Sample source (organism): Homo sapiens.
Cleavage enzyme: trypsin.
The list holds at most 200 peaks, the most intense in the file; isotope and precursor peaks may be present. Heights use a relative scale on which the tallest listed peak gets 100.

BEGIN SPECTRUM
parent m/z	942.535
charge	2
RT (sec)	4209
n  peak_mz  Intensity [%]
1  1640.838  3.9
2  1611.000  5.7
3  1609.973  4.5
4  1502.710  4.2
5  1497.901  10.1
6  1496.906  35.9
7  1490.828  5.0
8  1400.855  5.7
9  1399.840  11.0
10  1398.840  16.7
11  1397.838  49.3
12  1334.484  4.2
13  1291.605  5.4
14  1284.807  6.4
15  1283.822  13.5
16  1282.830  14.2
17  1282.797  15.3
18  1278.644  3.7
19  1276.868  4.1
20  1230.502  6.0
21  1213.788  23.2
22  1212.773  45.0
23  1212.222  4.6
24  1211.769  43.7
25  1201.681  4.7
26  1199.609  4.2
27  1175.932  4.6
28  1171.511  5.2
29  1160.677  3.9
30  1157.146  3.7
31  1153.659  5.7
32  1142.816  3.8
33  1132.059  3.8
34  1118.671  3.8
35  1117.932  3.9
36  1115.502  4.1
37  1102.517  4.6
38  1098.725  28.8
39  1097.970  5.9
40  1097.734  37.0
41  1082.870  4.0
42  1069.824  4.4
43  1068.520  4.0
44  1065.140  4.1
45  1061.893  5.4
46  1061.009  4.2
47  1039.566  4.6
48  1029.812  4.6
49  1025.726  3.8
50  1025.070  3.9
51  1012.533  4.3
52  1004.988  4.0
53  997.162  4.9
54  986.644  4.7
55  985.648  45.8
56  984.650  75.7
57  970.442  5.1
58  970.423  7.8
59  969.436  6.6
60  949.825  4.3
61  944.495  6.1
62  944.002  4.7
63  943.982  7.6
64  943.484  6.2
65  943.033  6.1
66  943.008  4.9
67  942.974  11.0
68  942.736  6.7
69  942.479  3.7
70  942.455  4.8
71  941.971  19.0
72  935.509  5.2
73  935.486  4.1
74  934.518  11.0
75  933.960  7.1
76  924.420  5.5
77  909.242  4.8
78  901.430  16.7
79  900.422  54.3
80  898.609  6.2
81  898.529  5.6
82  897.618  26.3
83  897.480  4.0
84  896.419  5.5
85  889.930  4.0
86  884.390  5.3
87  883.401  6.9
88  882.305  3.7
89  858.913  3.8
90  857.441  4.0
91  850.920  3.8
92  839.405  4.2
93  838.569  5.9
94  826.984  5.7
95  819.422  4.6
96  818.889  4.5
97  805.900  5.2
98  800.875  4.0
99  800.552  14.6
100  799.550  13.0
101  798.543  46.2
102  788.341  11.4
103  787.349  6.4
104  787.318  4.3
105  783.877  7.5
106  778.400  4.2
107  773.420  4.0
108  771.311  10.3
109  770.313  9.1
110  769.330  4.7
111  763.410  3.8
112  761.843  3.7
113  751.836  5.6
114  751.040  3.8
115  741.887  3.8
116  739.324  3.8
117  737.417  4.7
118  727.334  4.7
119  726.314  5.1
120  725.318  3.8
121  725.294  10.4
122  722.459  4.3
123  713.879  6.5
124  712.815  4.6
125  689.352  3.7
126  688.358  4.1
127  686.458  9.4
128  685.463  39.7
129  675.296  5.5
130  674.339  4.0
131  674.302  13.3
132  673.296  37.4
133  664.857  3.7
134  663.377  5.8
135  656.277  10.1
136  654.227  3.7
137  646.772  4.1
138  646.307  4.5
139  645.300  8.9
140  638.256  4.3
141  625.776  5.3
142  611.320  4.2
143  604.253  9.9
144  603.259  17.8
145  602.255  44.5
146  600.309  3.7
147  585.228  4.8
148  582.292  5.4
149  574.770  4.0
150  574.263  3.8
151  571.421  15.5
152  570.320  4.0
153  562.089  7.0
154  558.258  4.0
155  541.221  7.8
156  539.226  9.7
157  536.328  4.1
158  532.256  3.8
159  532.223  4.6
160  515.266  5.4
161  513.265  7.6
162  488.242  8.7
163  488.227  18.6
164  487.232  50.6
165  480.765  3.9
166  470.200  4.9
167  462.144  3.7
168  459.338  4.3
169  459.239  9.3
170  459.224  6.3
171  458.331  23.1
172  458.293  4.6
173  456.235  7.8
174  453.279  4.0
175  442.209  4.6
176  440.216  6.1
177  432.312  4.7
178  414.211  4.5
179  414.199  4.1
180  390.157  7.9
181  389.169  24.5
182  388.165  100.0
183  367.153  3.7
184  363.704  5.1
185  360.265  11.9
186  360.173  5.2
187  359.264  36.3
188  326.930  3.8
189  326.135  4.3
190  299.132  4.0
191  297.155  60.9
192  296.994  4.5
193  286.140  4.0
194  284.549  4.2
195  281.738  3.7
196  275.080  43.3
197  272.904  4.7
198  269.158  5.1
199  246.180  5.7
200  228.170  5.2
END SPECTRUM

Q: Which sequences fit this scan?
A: [Carbamidomethyl]-GC[Carbamidomethyl]IVDANLSVLNLVIVK
Reliability: 85%

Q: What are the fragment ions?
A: y2-H2O (228.170), y2 (246.180), b2 (275.080), int. VDA (286.140), y3 (359.264), a3 (360.173), y3 M+1 (360.265), b3 (388.165), b3 M+1 (389.169), int. DANL (414.199), y4 (458.331), a4 (459.239), y4 M+1 (459.338), b4 (487.232), y5 (571.421), a5 (574.263), b5 (602.255), b5 M+1 (603.259), a6 (645.300), a6 M+1 (646.307), b6 (673.296), b6 M+1 (674.302), y6 (685.463), b7-H2O (769.330), b7-NH3 (770.313), b7 (787.349), y7 (798.543), y7 M+1 (799.550), b8-NH3 (883.401), y8 (897.618), b8 (900.422), b8 M+1 (901.430), b9-H2O (969.436), b9-NH3 (970.423), b9-H2O M+1 (970.442), y9 (984.650), y9 M+1 (985.648), y9 M+2 (986.644), b10-H2O (1068.520), y10 (1097.734), b11 (1199.609), y11 (1211.769), y11 M+1 (1212.773), y12 (1282.797), y13 (1397.838), y13 M+1 (1398.840), y13 M+2 (1399.840), y13 M+3 (1400.855), y14 (1496.906), y14 M+1 (1497.901), y15 (1609.973)

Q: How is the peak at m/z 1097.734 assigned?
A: m/z 1097.734 represents y10, namely the last 10 residues (LSVLNLVIVK), charge 1+.

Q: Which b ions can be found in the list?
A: b2, b3, b4, b5, b6, b7, b8 and b11.